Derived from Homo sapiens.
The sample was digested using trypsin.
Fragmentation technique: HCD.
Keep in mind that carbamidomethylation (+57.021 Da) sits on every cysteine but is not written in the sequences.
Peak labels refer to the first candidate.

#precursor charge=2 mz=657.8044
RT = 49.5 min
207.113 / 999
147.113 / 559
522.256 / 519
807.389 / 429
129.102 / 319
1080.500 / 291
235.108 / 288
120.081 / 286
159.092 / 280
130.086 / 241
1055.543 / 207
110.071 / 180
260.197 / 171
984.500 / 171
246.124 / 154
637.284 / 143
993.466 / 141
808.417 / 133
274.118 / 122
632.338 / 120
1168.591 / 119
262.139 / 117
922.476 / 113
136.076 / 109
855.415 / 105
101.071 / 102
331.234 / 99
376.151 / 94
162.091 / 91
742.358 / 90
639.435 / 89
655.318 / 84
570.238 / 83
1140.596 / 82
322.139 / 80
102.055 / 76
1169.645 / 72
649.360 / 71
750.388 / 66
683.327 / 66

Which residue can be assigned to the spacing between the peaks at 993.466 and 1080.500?
It works out to 87.034, which fits serine (S) (residue mass 87.032).

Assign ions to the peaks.
207.113 [a2] | 147.113 [y1] | 522.256 [y4] | 807.389 [y7] | 129.102 [y1-H2O] | 1080.500 [y9] | 235.108 [b2] | 120.081 [F immonium] | 159.092 [W immonium] | 130.086 [y1-NH3] | 246.124 [internal SW-CO] | 637.284 [y5] | 993.466 [y8] | 274.118 [internal SW] | 262.139 [y2] | 136.076 [Y immonium] | 376.151 [internal DPY] | 322.139 [b3]

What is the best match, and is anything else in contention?
1) SFSWGIDPYDK - very strong

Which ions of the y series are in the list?
y1, y2, y4, y5, y7, y8 and y9.

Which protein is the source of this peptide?
Sortilin-related receptor (SORL1, Q92673), residues 250 to 260.

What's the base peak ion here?
m/z 207.113 is a2: the first 2 residues (SF), charge 1+, minus CO.

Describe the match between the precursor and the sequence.
Expected m/z 657.8037; deviation +1.1 ppm.